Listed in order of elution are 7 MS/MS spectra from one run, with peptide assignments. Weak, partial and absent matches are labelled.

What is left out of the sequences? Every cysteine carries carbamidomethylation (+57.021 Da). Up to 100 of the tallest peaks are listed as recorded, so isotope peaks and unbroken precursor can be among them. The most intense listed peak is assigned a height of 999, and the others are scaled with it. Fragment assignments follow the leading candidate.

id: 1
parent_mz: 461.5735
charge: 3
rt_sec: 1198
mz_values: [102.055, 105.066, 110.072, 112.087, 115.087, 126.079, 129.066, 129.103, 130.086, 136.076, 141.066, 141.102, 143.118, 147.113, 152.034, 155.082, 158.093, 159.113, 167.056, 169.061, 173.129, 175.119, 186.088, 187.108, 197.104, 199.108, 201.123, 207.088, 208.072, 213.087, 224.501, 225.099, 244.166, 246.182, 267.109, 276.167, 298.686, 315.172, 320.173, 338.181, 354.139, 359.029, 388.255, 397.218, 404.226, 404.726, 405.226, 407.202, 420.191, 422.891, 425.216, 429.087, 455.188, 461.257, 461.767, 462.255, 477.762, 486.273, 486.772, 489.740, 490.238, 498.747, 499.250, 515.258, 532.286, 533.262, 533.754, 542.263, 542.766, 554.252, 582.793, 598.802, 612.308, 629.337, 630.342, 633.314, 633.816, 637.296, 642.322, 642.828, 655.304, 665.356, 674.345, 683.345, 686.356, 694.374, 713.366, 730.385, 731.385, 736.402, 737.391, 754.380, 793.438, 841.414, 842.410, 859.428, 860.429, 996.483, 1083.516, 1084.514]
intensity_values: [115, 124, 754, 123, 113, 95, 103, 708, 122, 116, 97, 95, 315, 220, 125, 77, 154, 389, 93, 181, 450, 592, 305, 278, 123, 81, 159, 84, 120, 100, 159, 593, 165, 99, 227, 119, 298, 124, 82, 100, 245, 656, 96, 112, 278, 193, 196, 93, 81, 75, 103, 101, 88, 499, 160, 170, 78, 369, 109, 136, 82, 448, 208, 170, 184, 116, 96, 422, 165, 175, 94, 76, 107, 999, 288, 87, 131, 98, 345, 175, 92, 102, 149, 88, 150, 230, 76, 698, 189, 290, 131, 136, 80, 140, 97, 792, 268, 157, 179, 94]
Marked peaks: 175.12 is y1 +R, 404.23 is y4 +ATG, 532.29 is y5 +Q, 629.34 is y6 +P, 315.17 is y6²⁺, 354.14 is b3 +HDT, 554.25 is b5 +VT, 754.38 is b7 +LS, 158.09 is y1-NH3, 515.26 is y5-NH3, 612.31 is y6-NH3, 225.10 is a2, 110.07 is immonium H, 112.09 is immonium R-NH3, 630.34 is y6+i
Sequence: HDTVTLSPQATGR [15%]; else HDTVTLSQPATGR [15%]; else another sequence or form [70%]

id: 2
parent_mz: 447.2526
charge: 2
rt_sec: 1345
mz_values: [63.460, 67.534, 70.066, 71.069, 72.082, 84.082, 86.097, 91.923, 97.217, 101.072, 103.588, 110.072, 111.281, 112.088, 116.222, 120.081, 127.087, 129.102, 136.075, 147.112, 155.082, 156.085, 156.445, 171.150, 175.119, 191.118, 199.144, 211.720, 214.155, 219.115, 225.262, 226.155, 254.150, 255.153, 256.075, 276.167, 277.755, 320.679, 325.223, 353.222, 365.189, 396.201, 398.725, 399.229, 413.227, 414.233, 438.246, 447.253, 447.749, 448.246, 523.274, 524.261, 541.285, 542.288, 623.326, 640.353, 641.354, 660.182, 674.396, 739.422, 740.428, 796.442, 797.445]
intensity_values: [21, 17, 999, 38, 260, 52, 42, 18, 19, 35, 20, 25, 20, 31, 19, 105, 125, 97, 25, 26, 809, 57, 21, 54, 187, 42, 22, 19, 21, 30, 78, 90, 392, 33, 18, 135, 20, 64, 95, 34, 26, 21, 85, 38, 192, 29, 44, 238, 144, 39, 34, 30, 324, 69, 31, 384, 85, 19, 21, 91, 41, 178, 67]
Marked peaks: -
Sequence: no reliable match

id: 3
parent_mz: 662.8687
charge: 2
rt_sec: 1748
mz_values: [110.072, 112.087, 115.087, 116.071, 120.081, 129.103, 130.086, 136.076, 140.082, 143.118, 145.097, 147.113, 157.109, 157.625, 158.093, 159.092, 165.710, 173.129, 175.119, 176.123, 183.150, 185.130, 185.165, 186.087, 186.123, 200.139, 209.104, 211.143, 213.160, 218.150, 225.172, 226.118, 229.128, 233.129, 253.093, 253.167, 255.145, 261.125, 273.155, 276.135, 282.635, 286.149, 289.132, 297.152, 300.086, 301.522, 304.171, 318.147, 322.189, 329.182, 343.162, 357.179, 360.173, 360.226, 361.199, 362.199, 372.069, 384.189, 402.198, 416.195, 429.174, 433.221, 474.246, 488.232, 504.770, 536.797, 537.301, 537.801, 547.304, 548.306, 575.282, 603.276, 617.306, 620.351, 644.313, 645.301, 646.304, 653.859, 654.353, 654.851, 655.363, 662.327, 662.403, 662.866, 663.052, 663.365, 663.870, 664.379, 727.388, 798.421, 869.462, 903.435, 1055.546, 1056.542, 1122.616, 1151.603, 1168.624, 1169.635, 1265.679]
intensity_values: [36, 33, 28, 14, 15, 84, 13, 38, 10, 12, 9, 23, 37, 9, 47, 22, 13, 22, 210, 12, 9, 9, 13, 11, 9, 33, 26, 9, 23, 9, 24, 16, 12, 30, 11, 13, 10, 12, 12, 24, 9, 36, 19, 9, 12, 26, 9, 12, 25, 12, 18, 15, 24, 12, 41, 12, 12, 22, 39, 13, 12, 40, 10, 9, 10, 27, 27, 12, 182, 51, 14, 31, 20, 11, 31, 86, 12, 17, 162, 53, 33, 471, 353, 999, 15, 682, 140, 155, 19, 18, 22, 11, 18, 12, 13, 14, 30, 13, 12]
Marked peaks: 175.12 is y1 +R, 727.39 is y8, 798.42 is y9 +A, 869.46 is y10 +A, 1055.55 is y11 +W, 1168.62 is y12 +L, 504.77 is b10²⁺, 157.11 is y1-H2O, 158.09 is y1-NH3, 229.13 is y2-NH3, 1151.60 is y12-NH3, 253.17 is b2-NH3, 653.86 is p-H2O²⁺, 654.35 is p-NH3²⁺, 662.87 is p²⁺, 226.12 is int. AGP, 112.09 is immonium R-NH3, 159.09 is immonium W, 176.12 is y1+i, 654.85 is p-NH3²⁺+i, 663.37 is p²⁺+i, 663.87 is p²⁺+2i, 1056.54 is y11+i, 1169.64 is y12+i
Sequence: RLWAAGPQAGAAR [95%]

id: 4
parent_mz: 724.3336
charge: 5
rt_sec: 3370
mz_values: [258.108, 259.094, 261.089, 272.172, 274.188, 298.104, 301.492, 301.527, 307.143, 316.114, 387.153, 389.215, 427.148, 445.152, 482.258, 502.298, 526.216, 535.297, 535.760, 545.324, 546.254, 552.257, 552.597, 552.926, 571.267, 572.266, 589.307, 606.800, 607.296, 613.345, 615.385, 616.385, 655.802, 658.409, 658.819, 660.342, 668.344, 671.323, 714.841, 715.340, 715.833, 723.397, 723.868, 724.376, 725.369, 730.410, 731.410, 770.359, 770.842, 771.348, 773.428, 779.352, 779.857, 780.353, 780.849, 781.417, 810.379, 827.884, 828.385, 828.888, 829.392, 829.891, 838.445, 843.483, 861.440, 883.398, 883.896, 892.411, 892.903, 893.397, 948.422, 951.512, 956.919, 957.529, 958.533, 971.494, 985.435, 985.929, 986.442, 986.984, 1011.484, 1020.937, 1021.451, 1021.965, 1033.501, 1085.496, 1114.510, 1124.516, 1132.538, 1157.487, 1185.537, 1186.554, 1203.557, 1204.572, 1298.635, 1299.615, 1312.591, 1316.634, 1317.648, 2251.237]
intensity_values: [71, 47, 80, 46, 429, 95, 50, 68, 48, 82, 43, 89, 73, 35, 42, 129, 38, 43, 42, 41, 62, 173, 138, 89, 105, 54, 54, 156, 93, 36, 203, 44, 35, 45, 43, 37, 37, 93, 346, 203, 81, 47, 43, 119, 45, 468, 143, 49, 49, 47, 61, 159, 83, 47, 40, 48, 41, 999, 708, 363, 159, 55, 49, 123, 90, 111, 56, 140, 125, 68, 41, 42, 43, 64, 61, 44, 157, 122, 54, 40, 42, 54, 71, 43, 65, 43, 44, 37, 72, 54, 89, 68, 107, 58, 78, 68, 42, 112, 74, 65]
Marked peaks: -
Sequence: no reliable match

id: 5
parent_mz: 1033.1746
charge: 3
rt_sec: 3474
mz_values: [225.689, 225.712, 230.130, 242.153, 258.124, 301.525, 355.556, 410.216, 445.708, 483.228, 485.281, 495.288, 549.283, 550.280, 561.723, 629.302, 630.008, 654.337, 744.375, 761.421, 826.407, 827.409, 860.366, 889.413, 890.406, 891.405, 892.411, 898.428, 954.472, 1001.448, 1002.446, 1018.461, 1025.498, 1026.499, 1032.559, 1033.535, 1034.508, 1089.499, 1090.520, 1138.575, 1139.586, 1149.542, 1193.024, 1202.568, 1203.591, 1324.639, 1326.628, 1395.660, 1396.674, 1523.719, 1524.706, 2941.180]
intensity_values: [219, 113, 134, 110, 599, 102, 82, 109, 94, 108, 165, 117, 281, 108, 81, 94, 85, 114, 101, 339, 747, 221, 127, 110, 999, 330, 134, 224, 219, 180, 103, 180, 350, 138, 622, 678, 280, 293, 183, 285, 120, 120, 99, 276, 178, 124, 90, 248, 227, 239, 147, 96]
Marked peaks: -
Sequence: unknown

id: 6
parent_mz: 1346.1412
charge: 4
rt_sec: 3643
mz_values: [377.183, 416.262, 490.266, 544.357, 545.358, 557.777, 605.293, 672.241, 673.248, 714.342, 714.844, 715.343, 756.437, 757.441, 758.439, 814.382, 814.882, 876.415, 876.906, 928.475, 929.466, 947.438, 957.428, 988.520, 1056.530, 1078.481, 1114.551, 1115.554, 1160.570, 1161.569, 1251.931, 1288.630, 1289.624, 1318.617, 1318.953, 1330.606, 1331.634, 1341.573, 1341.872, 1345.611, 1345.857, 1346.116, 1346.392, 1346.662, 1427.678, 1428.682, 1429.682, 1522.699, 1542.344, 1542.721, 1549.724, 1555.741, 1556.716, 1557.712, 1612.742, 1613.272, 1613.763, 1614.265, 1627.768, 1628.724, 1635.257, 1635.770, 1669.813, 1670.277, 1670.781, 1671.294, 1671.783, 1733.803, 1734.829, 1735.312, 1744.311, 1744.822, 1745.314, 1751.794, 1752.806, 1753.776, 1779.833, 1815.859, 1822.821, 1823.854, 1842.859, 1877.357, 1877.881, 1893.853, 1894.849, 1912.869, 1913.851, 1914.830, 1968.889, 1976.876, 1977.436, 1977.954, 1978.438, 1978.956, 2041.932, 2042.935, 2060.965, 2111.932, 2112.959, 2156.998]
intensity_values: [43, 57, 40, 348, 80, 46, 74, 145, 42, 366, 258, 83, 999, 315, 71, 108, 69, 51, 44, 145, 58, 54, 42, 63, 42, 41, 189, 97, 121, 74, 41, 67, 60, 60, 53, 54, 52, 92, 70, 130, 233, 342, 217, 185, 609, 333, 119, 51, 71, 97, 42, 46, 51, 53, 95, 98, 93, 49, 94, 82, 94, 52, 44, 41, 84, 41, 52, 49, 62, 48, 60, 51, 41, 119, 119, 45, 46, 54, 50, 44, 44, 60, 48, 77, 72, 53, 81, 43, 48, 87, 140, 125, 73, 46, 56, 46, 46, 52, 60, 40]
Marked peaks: -
Sequence: no confident match

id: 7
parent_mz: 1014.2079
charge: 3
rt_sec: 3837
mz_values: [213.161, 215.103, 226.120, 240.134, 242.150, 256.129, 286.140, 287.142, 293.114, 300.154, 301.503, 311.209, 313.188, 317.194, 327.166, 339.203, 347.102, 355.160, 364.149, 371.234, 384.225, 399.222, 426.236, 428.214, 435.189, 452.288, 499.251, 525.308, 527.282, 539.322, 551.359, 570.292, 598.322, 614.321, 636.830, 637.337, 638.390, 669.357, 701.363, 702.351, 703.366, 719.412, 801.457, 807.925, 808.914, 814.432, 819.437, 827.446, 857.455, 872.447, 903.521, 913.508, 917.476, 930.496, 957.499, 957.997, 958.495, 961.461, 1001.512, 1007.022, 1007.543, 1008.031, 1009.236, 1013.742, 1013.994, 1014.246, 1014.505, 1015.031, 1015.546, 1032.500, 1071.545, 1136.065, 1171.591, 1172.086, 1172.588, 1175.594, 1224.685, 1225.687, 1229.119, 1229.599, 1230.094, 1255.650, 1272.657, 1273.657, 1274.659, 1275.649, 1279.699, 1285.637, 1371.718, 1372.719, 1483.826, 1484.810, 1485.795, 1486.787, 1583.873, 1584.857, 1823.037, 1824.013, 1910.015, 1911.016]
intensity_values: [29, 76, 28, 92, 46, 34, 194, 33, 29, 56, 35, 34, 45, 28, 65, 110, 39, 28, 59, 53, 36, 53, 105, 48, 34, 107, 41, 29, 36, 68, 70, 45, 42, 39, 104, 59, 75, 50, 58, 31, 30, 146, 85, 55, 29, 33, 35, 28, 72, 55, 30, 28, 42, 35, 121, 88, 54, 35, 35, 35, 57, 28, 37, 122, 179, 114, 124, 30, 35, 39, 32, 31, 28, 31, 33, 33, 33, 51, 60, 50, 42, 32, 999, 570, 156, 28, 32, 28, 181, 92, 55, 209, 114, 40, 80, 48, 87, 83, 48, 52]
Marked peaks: -
Sequence: unknown

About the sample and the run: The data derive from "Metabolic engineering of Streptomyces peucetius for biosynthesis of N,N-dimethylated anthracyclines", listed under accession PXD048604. The sample was sourced from Streptomyces peucetius subsp. caesius. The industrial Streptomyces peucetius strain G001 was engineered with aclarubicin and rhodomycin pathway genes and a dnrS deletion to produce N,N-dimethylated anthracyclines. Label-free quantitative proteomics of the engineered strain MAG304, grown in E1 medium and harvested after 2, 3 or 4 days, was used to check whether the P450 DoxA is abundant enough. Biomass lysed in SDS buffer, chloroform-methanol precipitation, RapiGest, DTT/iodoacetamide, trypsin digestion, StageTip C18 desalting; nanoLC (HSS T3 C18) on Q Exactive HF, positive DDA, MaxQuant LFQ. For digestion, trypsin was used. Run on Q Exactive HF, fragmented with HCD.